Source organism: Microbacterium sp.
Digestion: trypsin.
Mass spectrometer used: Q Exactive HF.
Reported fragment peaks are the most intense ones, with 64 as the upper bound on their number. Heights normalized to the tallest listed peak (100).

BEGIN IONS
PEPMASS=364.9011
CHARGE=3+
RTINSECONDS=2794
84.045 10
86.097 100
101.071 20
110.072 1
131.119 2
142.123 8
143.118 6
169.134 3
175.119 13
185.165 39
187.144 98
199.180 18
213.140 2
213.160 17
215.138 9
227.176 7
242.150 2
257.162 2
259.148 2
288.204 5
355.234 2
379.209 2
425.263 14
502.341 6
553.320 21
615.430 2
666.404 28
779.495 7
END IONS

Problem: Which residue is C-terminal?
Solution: That is arginine (R).

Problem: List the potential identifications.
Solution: TIVLLQHLR (prob. 99%)

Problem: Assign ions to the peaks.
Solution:
  84.05 imm(Q-NH3)
  86.10 imm(L/I)
  101.07 imm(Q)
  110.07 imm(H)
  175.12 y1
  185.17 internal IV-CO
  187.14 a2
  199.18 internal LL-CO
  213.16 internal IV
  215.14 b2
  227.18 internal LL
  242.15 internal LQ
  288.20 y2
  355.23 internal LLQ
  379.21 internal LQH
  425.26 y3
  553.32 y4
  666.40 y5
  779.50 y6

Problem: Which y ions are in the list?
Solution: y1, y2, y3, y4, y5 and y6.

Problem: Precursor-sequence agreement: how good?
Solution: Expected m/z 364.9011; deviation 0.0 ppm.

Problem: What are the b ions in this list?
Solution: b2.

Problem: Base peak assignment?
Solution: That's imm(L/I) at m/z 86.097, in other words the immonium ion of leucine or isoleucine.